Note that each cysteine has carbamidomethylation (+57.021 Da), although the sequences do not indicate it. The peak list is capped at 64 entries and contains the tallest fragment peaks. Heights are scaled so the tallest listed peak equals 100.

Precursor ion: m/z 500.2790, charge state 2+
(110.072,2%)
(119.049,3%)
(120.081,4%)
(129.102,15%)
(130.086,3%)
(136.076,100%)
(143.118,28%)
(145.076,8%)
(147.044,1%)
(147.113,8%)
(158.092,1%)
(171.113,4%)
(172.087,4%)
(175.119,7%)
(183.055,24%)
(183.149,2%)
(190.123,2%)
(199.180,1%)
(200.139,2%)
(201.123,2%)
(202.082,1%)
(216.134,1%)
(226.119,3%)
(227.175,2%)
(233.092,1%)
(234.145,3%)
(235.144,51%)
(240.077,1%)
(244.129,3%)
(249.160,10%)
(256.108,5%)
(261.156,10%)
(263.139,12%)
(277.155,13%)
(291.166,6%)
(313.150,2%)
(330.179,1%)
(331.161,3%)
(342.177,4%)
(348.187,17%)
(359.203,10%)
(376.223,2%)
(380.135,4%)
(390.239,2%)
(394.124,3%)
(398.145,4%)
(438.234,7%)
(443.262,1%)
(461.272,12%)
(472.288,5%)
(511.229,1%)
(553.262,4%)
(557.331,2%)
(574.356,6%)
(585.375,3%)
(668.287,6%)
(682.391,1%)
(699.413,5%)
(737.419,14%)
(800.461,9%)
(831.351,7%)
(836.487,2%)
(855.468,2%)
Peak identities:
* 129.10 = y1-H2O
* 130.09 = y1-NH3
* 136.08 = imm Y
* 147.11 = y1
* 199.18 = internal-LL-CO
* 201.12 = internal-LS
* 202.08 = internal-SN
* 227.18 = internal-LL
* 235.14 = a2
* 244.13 = y2-NH3
* 249.16 = internal-YL-CO
* 261.16 = y2
* 263.14 = b2
* 277.16 = internal-YL
* 330.18 = y3-H2O
* 331.16 = y3-NH3
* 348.19 = y3
* 376.22 = internal-VYL
* 390.24 = internal-YLL
* 443.26 = y4-H2O
* 461.27 = y4
* 557.33 = y5-NH3
* 574.36 = y5
* 737.42 = y6
* 836.49 = y7
Proposed sequence: YVYLLSNK (very strong)
PTMs: none
Elemental formula: C48H74N10O13
Theoretical neutral mass: 998.5437 Da
Error: -0.2 ppm
Backbone bonds with an ion: 7 of 7
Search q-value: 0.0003

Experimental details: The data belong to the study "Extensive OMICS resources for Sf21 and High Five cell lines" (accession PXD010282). Organisms in this study: Spodoptera frugiperda and Trichoplusia ni. Sample conditions: strain: Sf21; material: cells; extract: tryptic peptides, high pH reversed-phase prefractionated; method: MaxQuant Andromeda peak list, HCD FTMS. The peptides come from proteins digested with trypsin. Processing: isotope clusters collapsed and converted to charge 1; other peaks left as measured.